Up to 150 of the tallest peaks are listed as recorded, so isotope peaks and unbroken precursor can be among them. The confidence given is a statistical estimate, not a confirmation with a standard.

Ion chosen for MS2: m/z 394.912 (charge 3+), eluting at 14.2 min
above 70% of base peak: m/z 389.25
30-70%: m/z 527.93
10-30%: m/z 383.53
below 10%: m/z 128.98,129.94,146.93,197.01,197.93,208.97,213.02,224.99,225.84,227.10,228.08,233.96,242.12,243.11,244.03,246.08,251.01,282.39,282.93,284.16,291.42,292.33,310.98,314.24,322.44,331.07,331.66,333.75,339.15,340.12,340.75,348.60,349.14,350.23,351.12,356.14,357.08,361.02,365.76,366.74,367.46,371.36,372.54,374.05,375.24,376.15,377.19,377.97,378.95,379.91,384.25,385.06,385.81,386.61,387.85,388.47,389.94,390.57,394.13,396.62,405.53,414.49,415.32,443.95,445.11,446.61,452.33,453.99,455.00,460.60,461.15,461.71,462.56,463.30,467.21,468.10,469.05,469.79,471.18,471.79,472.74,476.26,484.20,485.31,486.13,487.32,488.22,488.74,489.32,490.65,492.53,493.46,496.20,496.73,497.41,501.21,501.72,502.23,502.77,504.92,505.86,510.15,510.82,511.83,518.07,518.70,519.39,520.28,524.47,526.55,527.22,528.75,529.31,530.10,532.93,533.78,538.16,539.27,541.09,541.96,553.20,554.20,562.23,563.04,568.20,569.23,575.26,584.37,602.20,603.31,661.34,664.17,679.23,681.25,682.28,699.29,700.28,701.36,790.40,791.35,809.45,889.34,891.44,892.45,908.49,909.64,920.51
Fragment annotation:
- 389.25: y3
- 527.93: y9(2+)
Peptide: QVIINLINQK
ID confidence: low, 45%
Next best: something unlisted (low, 55%)

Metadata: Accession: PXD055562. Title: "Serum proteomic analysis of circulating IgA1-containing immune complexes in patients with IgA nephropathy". The sample derives from Homo sapiens. Proteins were cut into peptides with trypsin. Instrument = LTQ Orbitrap Velos. Low-resolution MS/MS; allow 0.5 m/z on fragment masses.